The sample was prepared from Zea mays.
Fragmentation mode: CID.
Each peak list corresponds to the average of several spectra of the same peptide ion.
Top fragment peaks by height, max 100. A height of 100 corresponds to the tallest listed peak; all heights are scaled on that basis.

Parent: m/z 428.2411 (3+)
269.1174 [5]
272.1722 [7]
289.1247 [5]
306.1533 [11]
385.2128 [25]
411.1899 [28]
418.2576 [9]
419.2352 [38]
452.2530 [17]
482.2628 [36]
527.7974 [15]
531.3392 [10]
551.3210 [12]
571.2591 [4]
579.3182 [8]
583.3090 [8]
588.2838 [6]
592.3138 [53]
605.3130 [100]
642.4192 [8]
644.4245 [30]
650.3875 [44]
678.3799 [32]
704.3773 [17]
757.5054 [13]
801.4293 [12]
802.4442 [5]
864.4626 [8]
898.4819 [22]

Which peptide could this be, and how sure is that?
VERPPVWLMR [near certain]

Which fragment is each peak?
mz,ion
289.1247,y2-17
306.1533,y2
385.2128,b3
419.2352,y3
482.2628,b4
527.7974,y8^2
551.3210,a5
579.3182,b5
583.3090,y9-18^2
588.2838,y4-17
592.3138,y9^2
605.3130,y4
650.3875,a6
678.3799,b6
704.3773,y5
801.4293,y6
802.4442,y6 iso1
864.4626,b7
898.4819,y7